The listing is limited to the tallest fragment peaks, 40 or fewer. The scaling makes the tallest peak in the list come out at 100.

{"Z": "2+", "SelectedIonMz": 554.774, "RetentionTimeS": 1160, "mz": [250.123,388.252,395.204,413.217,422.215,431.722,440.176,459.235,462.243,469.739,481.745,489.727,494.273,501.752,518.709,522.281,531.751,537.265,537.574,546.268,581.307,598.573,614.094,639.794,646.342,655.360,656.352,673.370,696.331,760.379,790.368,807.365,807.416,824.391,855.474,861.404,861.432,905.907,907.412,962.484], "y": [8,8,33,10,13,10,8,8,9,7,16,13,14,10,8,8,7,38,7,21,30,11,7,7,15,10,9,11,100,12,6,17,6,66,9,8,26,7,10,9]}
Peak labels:
* 395.204 = y(3)
* 413.217 = b(4)
* 494.273 = y(4)
* 581.307 = y(5)
* 696.331 = y(6)
* 807.365 = y(7)-17
* 824.391 = y(7)
Top hit: GNLQDSVGYR
ID confidence: secure, 99%
Molecular formula: C46H73N15O17
Theoretical neutral mass: 1107.5309 Da
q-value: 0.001

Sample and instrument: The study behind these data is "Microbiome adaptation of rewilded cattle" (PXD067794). The sample comes from Bos taurus. Protein digestion was performed with trypsin. Source instrument: timsTOF Pro.